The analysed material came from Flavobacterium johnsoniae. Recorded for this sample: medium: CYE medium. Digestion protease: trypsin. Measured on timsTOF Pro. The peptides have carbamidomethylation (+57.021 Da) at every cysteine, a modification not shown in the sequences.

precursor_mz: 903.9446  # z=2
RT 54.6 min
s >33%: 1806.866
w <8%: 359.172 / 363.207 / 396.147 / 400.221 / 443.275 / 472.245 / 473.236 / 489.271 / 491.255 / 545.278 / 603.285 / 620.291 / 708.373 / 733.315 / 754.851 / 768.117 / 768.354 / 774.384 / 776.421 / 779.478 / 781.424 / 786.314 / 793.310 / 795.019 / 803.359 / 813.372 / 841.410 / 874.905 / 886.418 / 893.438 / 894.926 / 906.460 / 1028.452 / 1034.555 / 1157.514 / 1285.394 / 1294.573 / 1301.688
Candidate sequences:
- ALNTLHENFFEENTK	90%
PTMs: none; Molecular formula: C80H119N21O27; Theoretical neutral mass: 1805.8584 Da; Bonds covered: 8 of 14; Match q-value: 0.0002; Neutral mass: 1805.875 Da
Fragment matches: 491.255 y4+; 620.291 y5+; 1028.452 y8+; 1157.514 y9+; 1294.573 y10+; 754.851 y12++; 400.221 b4+; 893.438 b8+; 473.236 y4-H2O+; 803.359 y13-NH3++; 894.926 prec-H2O++; 1806.866 prec+